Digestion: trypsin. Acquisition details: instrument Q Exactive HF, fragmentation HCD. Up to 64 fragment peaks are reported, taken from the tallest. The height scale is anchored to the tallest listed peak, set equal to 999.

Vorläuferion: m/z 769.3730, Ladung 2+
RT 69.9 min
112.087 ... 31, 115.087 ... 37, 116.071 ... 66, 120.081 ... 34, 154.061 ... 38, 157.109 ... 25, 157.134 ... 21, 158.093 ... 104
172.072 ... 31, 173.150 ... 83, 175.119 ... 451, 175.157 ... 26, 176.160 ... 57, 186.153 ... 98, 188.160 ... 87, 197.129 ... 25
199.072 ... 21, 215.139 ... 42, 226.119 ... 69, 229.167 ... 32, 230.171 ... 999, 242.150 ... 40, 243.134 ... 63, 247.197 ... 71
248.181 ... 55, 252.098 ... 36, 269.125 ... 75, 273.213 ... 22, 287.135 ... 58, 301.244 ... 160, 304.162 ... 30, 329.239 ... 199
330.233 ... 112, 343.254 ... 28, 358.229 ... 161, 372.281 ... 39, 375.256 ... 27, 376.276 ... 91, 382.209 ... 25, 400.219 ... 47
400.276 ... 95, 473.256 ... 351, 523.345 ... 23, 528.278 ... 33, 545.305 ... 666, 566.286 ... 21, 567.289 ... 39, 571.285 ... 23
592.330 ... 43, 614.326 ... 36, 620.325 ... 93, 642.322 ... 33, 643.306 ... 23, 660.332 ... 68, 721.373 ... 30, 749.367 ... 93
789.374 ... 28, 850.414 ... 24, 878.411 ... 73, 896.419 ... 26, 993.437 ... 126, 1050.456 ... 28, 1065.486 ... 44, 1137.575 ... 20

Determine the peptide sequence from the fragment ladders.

Neutral mass 1536.731 Da (precursor m/z 769.3730, 2+).

y series (read from the C-terminus; start 19.018, water plus a proton):
y1 175.119: +156.101 = R
y2 304.162: +129.043 = E
y(n) 545.305: +241.143 = tentatively L/I + Q, order unknown
y(n) 660.332: +115.027 = a mass that would fit D
y(n) 789.374: +129.042 = E
y(n) 1065.486: +276.112 = tentatively E + F, order unknown
The last y ion falls 472.25 short of MH+, which corresponds to tentatively D + Q, or E + N, or G + W, after taking off the terminal +229.16, order unknown

b series, read from the N-terminus, beginning at a proton (1.007):
b1 358.229: +357.222 = Q with the terminal +229.16
b2 473.256: +115.027 = D
b3 620.325: +147.069 = F
b4 749.367: +129.042 = E
b5 878.411: +129.044 = E
b6 993.437: +115.026 = a mass that would fit D
b7 1050.456: +57.019 = G

Between the cleavages of b 1050.456 and y 304.162, by the precursor mass: 184.13 = tentatively A + L/I, order unknown

So far the sequence reads (+229.16)-QDFEE<gap 115.026>G<gap 184.13>ER, with masses in place of the unread parts.

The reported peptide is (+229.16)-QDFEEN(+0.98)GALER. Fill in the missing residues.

The gap of 115.026 is N(+0.98), calculated 115.027.
The gap of 184.13 is AL, calculated 184.121.
The whole peptide comes to 1536.726 Da, against 1536.731 measured.

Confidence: 99%
Ions assigned: 112.087: imm(R-NH3), 120.081: imm(F), 157.109: y1-H2O+, 158.093: y1-NH3+, 175.119: y1+, 215.139: int. LE-CO, 230.171: whole tag, 242.150: int. GAL, 243.134: int. LE, 287.135: y2-NH3+, 304.162: y2+, 330.233: a1+, 358.229: b1+, 400.219: y3-NH3+, 473.256: b2+, 528.278: y5-NH3+, 545.305: y5+, 592.330: a3+, 620.325: b3+, 642.322: y6-H2O+, 643.306: y6-NH3+, 660.332: y6+, 721.373: a4+, 749.367: b4+, 789.374: y7+, 850.414: a5+, 878.411: b5+, 993.437: b6+, 1050.456: b7+, 1065.486: y9+